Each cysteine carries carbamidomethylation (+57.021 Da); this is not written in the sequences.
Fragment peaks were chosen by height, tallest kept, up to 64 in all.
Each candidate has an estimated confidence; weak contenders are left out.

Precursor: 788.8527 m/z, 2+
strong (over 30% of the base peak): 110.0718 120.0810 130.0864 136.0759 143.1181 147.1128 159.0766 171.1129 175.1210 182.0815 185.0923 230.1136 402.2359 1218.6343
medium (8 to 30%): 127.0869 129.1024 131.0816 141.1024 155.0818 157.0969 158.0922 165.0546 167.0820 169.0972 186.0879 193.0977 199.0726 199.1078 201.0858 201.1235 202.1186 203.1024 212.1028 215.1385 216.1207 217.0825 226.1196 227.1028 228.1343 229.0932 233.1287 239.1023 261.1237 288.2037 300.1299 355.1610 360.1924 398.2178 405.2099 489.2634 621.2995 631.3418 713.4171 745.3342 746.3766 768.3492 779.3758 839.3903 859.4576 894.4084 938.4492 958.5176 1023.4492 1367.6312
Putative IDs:
1. AVESM(ox)QTYLNNAGY - 60%
Peak labels: 136.0759 Imm-Y | 143.1181 a2 | 171.1129 b2 | 182.0815 y1 | 239.1023 y2

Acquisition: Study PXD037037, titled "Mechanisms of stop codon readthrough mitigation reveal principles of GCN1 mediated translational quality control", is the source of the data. The study covers Caenorhabditis elegans and Homo sapiens. Cleaved with trypsin. Instrument = Q Exactive HF; fragmentation = HCD.